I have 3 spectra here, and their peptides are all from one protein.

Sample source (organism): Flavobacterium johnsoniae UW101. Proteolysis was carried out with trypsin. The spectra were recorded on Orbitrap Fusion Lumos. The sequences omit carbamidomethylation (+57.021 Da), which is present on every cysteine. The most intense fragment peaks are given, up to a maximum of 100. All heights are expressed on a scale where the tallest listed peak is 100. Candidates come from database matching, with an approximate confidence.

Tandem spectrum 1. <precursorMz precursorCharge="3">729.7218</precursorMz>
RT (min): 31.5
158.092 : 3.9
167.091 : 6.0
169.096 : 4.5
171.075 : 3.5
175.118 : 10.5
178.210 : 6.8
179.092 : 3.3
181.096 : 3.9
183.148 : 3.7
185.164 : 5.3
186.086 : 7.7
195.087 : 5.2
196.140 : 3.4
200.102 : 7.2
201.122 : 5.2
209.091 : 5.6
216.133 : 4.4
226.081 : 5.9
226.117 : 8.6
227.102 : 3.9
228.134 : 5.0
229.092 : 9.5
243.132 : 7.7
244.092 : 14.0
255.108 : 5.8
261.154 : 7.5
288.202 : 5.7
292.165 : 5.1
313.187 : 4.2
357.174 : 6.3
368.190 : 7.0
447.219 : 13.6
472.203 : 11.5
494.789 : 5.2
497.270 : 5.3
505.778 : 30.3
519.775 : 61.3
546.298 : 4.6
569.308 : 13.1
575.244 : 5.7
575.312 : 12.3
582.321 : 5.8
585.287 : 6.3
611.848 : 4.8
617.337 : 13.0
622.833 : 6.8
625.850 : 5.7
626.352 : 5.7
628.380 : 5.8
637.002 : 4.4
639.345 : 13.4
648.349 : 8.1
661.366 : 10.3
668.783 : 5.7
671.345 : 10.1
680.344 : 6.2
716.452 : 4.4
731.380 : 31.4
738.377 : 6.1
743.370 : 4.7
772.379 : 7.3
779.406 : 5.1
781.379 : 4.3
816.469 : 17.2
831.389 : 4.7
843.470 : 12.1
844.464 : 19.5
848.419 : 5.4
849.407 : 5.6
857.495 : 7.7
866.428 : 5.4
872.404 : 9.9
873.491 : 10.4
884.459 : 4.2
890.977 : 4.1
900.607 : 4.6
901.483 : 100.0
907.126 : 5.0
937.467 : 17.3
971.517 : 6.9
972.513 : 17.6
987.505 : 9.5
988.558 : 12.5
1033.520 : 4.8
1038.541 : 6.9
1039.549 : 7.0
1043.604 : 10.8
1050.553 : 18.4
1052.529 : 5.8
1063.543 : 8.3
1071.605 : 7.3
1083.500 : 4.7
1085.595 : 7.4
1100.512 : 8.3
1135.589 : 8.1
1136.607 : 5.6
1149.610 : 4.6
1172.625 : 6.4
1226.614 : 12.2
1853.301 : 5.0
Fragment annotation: 261.15 y2, 447.22 y4, 575.31 y5, 738.38 y6, 866.43 y7, 937.47 y8, 1050.55 y9, 1149.61 y10, 546.30 b4, 617.34 b5, 731.38 b6, 844.46 b7, 901.48 b8, 1038.54 b9, 519.78 b9²⁺, 569.31 b10²⁺, 625.85 b11²⁺, 661.37 b12²⁺, 848.42 y7-H2O, 849.41 y7-NH3, 1033.52 y9-NH3, 884.46 b8-NH3, 890.98 b16-NH3²⁺, 816.47 a7, 873.49 a8, 158.09 AN-CO internal, 167.09 GH-CO internal, 186.09 AN internal, 195.09 GH internal, 200.10 AQ internal, 226.08 EN-H2O internal, 228.13 NI internal, 243.13 EL internal, 244.09 EN internal, 292.17 YK internal, 313.19 IAQ internal, 626.35 b11²⁺ iso1, 1039.55 b9 iso1
Hits: {"RFELANIGHVIAQYKGENK": 0.99}

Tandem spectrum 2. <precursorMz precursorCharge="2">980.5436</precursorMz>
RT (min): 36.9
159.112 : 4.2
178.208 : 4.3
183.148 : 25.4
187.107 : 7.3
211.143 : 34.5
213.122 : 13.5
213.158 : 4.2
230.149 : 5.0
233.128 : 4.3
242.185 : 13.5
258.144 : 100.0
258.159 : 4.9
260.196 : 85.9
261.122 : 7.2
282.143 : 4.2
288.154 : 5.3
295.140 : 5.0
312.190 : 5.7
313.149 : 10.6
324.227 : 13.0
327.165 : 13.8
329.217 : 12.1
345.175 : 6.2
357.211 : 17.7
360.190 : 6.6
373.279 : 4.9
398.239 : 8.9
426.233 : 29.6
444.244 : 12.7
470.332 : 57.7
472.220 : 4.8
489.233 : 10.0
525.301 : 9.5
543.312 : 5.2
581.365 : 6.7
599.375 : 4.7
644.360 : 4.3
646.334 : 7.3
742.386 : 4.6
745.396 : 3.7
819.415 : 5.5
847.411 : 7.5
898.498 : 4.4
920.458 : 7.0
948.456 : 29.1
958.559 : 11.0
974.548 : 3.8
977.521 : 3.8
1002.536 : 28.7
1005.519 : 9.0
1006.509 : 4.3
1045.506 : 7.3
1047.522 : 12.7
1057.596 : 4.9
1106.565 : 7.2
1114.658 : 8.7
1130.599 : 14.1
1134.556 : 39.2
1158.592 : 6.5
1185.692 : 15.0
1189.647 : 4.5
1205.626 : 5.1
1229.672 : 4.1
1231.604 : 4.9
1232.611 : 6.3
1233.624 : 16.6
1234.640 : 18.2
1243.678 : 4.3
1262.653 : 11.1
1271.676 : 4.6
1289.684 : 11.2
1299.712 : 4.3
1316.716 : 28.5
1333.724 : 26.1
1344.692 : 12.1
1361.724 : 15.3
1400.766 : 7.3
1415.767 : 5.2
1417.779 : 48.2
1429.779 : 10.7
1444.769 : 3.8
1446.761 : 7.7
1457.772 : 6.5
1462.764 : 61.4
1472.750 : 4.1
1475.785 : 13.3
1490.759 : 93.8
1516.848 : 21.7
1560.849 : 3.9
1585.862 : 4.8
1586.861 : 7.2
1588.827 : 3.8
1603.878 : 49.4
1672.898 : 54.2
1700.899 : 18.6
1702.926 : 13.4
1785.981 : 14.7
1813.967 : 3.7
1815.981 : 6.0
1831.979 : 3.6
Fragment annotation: 260.20 y2, 373.28 y3, 470.33 y4, 599.38 y5, 958.56 y8, 1114.66 y9, 1185.69 y10, 1417.78 y12, 1516.85 y13, 1603.88 y14, 258.14 b3, 357.21 b4, 444.24 b5, 543.31 b6, 644.36 b7, 1002.54 b10, 1262.65 b12, 1361.72 b13, 1490.76 b14, 1700.90 b16, 1813.97 b17, 242.19 y2-H2O, 581.37 y5-H2O, 1299.71 y11-NH3, 1400.77 y12-NH3, 1585.86 y14-H2O, 1586.86 y14-NH3, 426.23 b5-H2O, 525.30 b6-H2O, 1344.69 b13-NH3, 1472.75 b14-H2O, 230.15 a3, 329.22 a4, 1333.72 a13, 1462.76 a14, 1672.90 a16, 1785.98 a17, 159.11 VS-CO internal, 183.15 PI-CO internal, 187.11 VS internal, 211.14 PI internal, 213.16 LV internal, 233.13 PY-CO internal, 261.12 PY internal, 288.15 SVT internal, 324.23 PIL internal, 360.19 PYV internal, 489.23 PYVE internal
Hits: {"SGLVSVTMARPYVEPILK": 0.99}

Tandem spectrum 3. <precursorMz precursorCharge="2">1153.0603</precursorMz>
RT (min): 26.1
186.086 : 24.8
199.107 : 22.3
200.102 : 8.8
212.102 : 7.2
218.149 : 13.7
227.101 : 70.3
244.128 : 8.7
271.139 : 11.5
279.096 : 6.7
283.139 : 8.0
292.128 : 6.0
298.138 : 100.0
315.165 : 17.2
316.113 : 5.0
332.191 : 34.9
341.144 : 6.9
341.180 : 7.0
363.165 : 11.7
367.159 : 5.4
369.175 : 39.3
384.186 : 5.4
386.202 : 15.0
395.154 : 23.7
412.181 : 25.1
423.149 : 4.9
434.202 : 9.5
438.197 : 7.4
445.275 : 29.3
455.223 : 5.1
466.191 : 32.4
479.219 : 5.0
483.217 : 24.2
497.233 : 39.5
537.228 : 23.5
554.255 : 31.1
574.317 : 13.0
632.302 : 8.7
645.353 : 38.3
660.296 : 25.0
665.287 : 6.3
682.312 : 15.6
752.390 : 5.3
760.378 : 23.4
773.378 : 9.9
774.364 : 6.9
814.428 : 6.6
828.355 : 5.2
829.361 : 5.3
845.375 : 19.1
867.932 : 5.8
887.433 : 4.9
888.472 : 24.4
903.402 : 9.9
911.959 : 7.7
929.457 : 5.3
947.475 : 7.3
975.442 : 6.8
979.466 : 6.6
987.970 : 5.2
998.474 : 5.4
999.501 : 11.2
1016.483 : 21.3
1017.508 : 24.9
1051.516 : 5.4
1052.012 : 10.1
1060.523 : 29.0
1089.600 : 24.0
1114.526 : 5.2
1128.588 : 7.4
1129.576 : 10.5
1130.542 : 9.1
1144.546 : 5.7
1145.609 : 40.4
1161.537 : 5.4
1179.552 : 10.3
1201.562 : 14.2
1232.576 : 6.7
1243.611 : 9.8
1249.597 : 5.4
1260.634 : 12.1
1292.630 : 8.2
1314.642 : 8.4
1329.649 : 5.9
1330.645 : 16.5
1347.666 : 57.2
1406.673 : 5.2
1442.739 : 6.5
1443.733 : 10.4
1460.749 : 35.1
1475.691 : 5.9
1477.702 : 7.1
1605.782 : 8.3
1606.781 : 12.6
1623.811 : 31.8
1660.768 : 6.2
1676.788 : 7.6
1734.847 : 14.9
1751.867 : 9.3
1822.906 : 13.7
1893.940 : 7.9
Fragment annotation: 218.15 y2, 332.19 y3, 445.28 y4, 574.32 y5, 645.35 y6, 760.38 y7, 888.47 y8, 1017.51 y9, 1145.61 y10, 1260.63 y11, 1347.67 y12, 1460.75 y13, 1623.81 y14, 1751.87 y15, 1822.91 y16, 911.96 y16²⁺, 1893.94 y17, 947.48 y17²⁺, 1060.52 y19²⁺, 186.09 b2, 283.14 b3, 412.18 b4, 483.22 b5, 554.26 b6, 682.31 b7, 845.38 b8, 773.38 b14²⁺, 1660.77 b15, 315.17 y3-NH3, 999.50 y9-H2O, 1128.59 y10-NH3, 1243.61 y11-NH3, 1329.65 y12-H2O, 1330.65 y12-NH3, 1442.74 y13-H2O, 1443.73 y13-NH3, 1606.78 y14-NH3, 1734.85 y15-NH3, 867.93 y15-NH3²⁺, 1051.52 y19-H2O²⁺, 1052.01 y19-NH3²⁺, 395.15 b4-NH3, 466.19 b5-NH3, 537.23 b6-NH3, 665.29 b7-NH3, 828.36 b8-NH3, 384.19 a4, 455.22 a5, 1144.55 parent-NH3²⁺, 199.11 PE-CO internal, 200.10 AQ internal, 212.10 NP internal, 227.10 PE internal, 244.13 DK internal, 271.14 AAQ internal, 292.13 QY internal, 298.14 PEA internal, 316.11 DAE internal, 341.14 NPE internal, 363.17 AQY internal, 369.18 PEAA internal, 434.20 AAQY internal, 497.23 PEAAQ internal, 660.30 PEAAQY internal, 829.36 b8-NH3 iso1
Hits: {"ANPEAAQYISDKEKDAELNAK": 0.99}

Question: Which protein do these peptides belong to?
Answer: Periplasmic chaperone PpiD (Fjoh_1415, A5FK18).

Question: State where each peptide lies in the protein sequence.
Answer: ANPEAAQYISDKEKDAELNAK (139-159), RFELANIGHVIAQYKGENK (536-554), SGLVSVTMARPYVEPILK (555-572).

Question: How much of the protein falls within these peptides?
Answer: Covered: 58 of 699 residues = 8%.